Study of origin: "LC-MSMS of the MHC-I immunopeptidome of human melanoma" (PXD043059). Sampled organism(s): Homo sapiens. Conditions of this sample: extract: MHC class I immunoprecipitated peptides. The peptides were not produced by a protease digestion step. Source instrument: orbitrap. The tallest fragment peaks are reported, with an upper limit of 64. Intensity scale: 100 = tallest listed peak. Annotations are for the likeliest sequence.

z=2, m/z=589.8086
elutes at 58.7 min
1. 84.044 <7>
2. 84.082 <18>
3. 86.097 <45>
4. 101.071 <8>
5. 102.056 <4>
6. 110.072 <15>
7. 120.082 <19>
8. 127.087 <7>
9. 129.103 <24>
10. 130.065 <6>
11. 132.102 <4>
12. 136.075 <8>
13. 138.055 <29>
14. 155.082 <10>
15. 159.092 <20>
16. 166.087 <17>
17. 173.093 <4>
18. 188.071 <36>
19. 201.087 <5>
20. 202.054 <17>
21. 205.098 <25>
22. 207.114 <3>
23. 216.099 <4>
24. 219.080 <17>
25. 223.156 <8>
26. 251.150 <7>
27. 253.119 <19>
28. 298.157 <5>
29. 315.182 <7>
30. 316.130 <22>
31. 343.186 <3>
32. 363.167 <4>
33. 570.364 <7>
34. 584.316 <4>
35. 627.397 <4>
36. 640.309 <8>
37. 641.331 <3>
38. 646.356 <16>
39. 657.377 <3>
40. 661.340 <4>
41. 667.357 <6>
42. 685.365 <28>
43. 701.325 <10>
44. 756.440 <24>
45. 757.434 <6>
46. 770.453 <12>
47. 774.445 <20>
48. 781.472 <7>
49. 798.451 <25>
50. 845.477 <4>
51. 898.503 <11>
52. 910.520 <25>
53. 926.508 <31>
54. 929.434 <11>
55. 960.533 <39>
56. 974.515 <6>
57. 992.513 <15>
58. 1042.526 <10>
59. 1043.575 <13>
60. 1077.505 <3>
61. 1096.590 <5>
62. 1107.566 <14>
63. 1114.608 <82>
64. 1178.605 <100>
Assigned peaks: 84.044: imm(E-H2O), 84.082: imm(K-NH3), 86.097: imm(L/I), 102.056: imm(E), 155.082: b2-CH4SO, 159.092: imm(W), 205.098: y1, 219.080: b2, 316.130: y2-H2O, 646.356: y5, 756.440: y6-H2O, 781.472: b7-CH4SO, 845.477: b7, 910.520: b8-CH4SO, 960.533: y7, 974.515: b8, 1043.575: y8-CH4SO, 1107.566: y8, 1178.605: prec
Putative IDs:
- AM(ox)WKKLAEW: 99%
Molecular formula: C56H83N13O13S
Explained intensity: 42%
Backbone bonds with an ion: 5 of 8
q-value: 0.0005
Protein match: Protein phosphatase 1D (PPM1D, O15297)
Observed mass: 1177.603 Da